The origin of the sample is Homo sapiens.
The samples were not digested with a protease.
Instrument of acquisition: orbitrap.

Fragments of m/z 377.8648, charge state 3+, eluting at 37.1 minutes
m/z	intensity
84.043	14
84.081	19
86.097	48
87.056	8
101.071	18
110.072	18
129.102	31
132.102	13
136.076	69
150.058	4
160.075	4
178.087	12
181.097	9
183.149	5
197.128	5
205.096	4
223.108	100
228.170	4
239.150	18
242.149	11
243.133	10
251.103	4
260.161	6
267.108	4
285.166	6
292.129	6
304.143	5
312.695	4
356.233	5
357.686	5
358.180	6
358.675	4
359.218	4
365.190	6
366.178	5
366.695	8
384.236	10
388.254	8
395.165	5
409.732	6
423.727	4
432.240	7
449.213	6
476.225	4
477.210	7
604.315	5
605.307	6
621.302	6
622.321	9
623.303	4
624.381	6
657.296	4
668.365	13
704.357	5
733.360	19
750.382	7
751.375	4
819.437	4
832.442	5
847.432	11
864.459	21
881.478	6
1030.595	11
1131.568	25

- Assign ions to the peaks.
  84.08 (imm(K-17)) | 86.10 (imm(L/I)) | 101.07 (imm(Q)) | 110.07 (imm(H)) | 132.10 (y1) | 136.08 (imm(Y)) | 223.11 (a2) | 228.17 (int(VK)) | 242.15 (y2-18) | 243.13 (y2-17) | 251.10 (b2) | 260.16 (y2) | 267.11 (int(EH)) | 292.13 (int(YQ)) | 312.70 (y5(2+)) | 366.18 (int(EHV)) | 388.25 (y3) | 395.17 (int(QEH)) | 432.24 (y7-18(2+)) | 624.38 (y5) | 864.46 (y7-17) | 881.48 (y7)

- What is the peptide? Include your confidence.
  SYQEHVKQL (confidence 99%)

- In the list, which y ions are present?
  y1, y2, y3, y5 and y7.